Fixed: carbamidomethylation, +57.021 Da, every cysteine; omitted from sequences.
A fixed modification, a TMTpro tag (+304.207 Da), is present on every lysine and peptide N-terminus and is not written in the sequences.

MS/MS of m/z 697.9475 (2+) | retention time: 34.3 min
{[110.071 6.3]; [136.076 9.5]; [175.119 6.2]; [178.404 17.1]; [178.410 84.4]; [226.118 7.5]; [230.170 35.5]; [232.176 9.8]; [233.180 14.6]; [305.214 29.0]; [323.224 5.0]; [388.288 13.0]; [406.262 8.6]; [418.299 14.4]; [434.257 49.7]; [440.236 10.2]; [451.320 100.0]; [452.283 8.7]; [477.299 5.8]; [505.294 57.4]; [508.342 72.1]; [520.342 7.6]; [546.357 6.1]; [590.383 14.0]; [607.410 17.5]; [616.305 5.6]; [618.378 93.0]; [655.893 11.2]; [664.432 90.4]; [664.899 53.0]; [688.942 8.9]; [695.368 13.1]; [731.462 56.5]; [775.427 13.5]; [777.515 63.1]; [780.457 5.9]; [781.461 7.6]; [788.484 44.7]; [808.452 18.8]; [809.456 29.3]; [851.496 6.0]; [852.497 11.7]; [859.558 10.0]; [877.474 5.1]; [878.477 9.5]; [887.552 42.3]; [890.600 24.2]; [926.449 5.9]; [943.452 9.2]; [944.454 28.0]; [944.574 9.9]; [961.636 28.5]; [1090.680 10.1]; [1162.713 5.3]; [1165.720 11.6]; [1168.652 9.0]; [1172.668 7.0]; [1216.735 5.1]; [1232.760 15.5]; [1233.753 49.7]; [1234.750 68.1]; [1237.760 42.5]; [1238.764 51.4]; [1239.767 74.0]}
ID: EAIIGVGK, firm, 99%
Mods: only the fixed ones; Monoisotopic mass: 1393.8790 Da; Precursor error: +1.0 ppm; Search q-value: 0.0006; Source protein: Myocardin-related transcription factor B (MRTFB, Q9ULH7)
What each peak is:
| m/z | ion |
|---|---|
| 451.32 | y(1) |
| 508.34 | y(2) |
| 607.41 | y(3) |
| 664.43 | y(4) |
| 777.52 | y(5) |
| 890.60 | y(6) |
| 961.64 | y(7) |
| 434.26 | b(1) |
| 505.29 | b(2) |
| 618.38 | b(3) |
| 731.46 | b(4) |
| 788.48 | b(5) |
| 887.55 | b(6) |
| 944.57 | b(7) |
| 406.26 | a(1) |
| 477.30 | a(2) |
| 590.38 | a(3) |
| 859.56 | a(6) |
| 688.94 | p-H2O++ |
| 305.21 | tag ion |

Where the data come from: The specimen is from Homo sapiens. The peptides come from proteins digested with trypsin. The instrument in this experiment was Orbitrap Fusion Lumos; ions were fragmented by HCD.